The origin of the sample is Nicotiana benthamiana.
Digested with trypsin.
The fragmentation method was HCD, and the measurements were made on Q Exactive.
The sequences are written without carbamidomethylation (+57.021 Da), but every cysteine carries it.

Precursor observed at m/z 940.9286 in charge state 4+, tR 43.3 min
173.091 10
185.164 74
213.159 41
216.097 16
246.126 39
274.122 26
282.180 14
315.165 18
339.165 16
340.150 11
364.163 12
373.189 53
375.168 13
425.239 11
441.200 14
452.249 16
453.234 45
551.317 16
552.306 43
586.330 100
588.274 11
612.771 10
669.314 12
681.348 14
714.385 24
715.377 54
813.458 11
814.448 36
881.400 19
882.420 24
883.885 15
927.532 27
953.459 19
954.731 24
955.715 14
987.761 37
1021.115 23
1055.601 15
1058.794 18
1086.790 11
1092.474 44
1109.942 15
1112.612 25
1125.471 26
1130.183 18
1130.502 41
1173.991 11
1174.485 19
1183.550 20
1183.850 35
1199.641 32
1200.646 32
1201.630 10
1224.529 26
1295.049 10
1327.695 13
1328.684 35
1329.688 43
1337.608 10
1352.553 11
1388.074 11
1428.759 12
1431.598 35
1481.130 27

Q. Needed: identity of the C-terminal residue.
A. K = lysine.

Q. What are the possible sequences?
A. VLCLTNVVSADELKDDEDYEDIVEDMRTECGK (prob. 0.99)

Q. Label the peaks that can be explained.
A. y3 = 364.163, y7 = 881.400, y7++ = 441.200, y9 = 1125.471, y10 = 1224.529, y10++ = 612.771, y11 = 1337.608, y11++ = 669.314, y18++ = 1109.942, y19++ = 1173.991, y21++ = 1295.049, y22++ = 1352.553, y23++ = 1388.074, y24++ = 1431.598, y24+++ = 954.731, y25++ = 1481.130, y25+++ = 987.761, y27+++ = 1058.794, y28+++ = 1092.474, y29+++ = 1130.183, b2 = 213.159, b3 = 373.189, a2 = 185.164, internal TNV = 315.165, internal CLT = 375.168, y19++ isotope = 1174.485

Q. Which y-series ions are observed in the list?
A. y3, y7, y9, y10, y11, y18, y19, y21, y22, y23, y24, y25, y27, y28 and y29.

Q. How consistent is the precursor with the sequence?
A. The error is +1.4 ppm relative to the theoretical m/z of 940.9273.

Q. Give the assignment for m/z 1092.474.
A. m/z 1092.474 corresponds to y28+++, i.e. the last 28 residues (TNVVSADELKDDEDYEDIVEDMRTECGK), charge 3+.

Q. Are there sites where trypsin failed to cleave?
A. Missed cleavages: 2; C-terminal to K14 and R27.